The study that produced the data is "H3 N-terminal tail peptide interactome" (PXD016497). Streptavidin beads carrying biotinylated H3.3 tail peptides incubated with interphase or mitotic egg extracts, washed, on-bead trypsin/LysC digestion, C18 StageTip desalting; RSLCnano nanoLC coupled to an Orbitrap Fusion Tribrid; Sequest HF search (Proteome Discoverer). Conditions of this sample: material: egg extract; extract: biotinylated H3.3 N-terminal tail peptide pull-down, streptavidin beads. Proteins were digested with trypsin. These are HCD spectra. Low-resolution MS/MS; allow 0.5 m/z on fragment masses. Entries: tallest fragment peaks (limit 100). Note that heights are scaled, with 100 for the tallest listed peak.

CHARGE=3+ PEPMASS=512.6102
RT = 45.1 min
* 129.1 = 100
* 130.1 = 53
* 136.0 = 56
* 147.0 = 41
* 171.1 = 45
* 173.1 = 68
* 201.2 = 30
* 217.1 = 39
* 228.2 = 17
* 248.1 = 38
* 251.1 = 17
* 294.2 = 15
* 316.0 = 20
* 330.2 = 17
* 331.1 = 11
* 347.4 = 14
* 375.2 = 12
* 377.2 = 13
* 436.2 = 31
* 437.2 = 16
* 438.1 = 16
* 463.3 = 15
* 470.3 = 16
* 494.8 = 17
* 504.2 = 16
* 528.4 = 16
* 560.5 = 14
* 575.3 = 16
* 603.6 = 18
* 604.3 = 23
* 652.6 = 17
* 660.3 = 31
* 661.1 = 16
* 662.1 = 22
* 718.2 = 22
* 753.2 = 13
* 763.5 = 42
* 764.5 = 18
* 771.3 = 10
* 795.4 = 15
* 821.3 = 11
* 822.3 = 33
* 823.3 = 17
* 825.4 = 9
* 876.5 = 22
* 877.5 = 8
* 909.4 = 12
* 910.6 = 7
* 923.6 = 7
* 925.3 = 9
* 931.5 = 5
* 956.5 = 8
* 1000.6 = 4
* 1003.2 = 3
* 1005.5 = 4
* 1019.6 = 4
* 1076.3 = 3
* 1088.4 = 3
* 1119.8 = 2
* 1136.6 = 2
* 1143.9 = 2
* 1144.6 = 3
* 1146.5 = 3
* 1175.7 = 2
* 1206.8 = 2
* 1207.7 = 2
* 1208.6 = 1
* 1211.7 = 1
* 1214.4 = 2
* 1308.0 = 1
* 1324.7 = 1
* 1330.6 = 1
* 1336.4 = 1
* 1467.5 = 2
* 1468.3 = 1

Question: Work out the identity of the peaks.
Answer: 147.0 y1 +K, 248.1 y2 +T, 347.4 y3 +V, 575.3 y5 +DL, 763.5 y7 +TS, 876.5 y8 +I, 560.5 y10++ +DK, 1206.8 y11 +S, 604.3 y11++, 718.2 y13++ +DI, 217.1 b2 +TD, 330.2 b3 +I, 129.1 y1-H2O, 504.2 a5, 660.3 b6 or y12++, 764.5 y7 M+1, 877.5 y8 M+1, 1207.7 y11 M+1

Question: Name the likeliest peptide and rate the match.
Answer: TDISDKITSDLVTK
Posterior probability: 99%
Lower-ranked matches: n/a

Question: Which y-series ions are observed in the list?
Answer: y1, y2, y3, y5, y7, y8, y10, y11 and y13.